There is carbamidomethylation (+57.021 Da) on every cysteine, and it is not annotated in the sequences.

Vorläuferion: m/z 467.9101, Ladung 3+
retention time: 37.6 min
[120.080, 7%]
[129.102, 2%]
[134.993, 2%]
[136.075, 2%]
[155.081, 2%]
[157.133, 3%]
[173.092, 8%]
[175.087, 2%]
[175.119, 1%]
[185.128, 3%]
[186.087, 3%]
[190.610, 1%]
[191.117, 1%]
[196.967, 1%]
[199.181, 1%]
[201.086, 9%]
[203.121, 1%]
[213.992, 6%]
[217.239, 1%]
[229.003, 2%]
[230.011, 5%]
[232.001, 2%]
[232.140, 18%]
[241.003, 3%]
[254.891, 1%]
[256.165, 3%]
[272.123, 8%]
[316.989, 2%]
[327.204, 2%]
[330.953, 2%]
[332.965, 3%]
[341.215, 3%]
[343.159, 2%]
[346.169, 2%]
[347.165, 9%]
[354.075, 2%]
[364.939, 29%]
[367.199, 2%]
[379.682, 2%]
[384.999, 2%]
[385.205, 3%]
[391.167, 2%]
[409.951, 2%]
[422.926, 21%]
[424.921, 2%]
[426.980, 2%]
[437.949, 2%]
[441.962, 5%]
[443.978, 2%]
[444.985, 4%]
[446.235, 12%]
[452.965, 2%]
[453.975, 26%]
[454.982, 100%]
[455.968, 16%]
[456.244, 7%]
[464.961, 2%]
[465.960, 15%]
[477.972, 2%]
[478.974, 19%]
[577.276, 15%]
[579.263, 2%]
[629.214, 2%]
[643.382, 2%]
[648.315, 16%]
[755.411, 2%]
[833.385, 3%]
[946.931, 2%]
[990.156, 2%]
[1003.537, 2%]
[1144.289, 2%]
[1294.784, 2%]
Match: AQ[Deamidated]AIAIGQAMVDGR
Confidence: 99%
Calculated mass: 1400.7082 Da | Backbone bonds with an ion: 11 of 13 | Protein match: 1-phosphatidylinositol 3-phosphate 5-kinase (PIKFYVE, Q9Y2I7) | Position in protein: 404-417 | Precursor neutral mass: 1400.708 Da | Order not shown by the fragments: A1-Q2, G7-Q8
Annotated peaks: 173.092 [a2], 175.119 [y1], 201.086 [b2], 232.140 [y2], 256.165 [internal AIA], 272.123 [b3], 347.165 [y3], 367.199 [b4-H2O], 379.682 [y7-H2O++], 385.205 [b4], 446.235 [y4], 456.244 [b5], 577.276 [y5], 648.315 [y6], 833.385 [y8]

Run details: Sampled organism(s): Homo sapiens. The proteins had been digested by trypsin. Ion dissociation was performed by HCD.